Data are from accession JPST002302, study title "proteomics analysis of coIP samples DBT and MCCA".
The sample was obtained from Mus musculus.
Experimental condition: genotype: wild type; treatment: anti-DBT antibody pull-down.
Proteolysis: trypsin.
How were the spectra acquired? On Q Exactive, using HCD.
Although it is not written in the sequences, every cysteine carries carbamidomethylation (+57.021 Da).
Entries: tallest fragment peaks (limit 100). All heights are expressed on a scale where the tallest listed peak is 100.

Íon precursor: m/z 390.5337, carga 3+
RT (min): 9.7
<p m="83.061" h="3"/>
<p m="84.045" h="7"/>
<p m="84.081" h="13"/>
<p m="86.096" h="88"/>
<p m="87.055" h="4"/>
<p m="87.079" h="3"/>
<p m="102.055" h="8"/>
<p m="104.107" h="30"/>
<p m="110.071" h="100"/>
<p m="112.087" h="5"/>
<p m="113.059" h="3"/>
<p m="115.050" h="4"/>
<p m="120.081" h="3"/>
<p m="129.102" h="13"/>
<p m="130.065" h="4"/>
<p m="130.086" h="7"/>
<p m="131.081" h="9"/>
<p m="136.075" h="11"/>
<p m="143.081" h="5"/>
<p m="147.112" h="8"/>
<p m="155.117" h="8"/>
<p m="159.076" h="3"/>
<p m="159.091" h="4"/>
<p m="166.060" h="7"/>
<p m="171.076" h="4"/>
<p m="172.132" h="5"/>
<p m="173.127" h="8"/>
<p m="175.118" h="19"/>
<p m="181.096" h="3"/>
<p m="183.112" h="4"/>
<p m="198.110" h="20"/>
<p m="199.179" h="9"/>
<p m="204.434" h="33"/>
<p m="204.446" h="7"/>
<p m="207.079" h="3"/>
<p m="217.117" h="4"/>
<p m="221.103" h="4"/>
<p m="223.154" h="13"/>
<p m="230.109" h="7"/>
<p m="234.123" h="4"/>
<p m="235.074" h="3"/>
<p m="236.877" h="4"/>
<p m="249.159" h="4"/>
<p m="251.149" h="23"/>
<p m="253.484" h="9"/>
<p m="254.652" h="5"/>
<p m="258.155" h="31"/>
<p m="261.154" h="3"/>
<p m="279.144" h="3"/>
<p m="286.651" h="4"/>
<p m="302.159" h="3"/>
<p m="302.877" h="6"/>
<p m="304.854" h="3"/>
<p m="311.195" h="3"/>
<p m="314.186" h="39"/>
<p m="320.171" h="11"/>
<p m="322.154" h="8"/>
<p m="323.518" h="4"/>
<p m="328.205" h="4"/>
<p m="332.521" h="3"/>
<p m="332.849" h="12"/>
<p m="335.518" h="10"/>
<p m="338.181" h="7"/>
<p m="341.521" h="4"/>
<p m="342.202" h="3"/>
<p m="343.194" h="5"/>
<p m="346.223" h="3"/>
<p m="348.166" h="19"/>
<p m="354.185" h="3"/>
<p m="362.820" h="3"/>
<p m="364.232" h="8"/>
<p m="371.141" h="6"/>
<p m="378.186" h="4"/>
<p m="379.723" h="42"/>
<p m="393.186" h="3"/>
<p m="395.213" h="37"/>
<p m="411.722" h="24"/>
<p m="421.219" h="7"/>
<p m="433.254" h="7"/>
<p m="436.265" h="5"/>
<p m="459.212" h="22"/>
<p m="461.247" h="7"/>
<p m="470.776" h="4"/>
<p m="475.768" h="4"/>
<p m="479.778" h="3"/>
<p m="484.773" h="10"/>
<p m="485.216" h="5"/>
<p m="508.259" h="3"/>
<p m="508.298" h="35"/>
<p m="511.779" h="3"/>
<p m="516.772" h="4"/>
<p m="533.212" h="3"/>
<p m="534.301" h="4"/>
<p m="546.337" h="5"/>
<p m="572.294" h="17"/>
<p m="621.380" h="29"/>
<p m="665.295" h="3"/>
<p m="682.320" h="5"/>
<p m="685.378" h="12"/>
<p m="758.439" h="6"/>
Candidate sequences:
#1 M(ox)SIHLIHM(ox)R (confidence 99%)
Modifications: oxidation on M1 and oxidation on M8
Molecular formula: C49H84N16O13S2
Calculated mass: 1168.5845 Da
Mass error: -4.5 ppm
From protein: HIG1 domain family member 1A, mitochondrial (Higd1a, Q9JLR9)
Species: Mus musculus
Observed mass: 1168.579 Da
Order not fixed by the main ion series: none
Interpreted peaks: immonium L/I 86.10 | immonium H 110.07 | immonium R-NH3 112.09 | b2-CH4SO 171.08 | y1 175.12 | y3-CH4SO++ 198.11 | a2 207.08 | y3++ 230.11 | b2 235.07 | y4-CH4SO++ 254.65 | y2-CH4SO 258.16 | y4++ 286.65 | y5-CH4SO++ 311.20 | int SIH-H2O 320.17 | y2 322.15 | int SIH 338.18 | y8+++ 341.52 | y5++ 343.19 | int IHL 364.23 | y6-CH4SO++ 379.72 | y3-CH4SO 395.21 | y6++ 411.72 | b4-CH4SO 421.22 | y3 459.21 | y8-CH4SO++ 479.78 | b4 485.22 | y4-CH4SO 508.30 | y8++ 511.78 | b5-CH4SO 534.30 | y4 572.29 | y5-CH4SO 621.38 | y5 685.38 | y6-CH4SO 758.44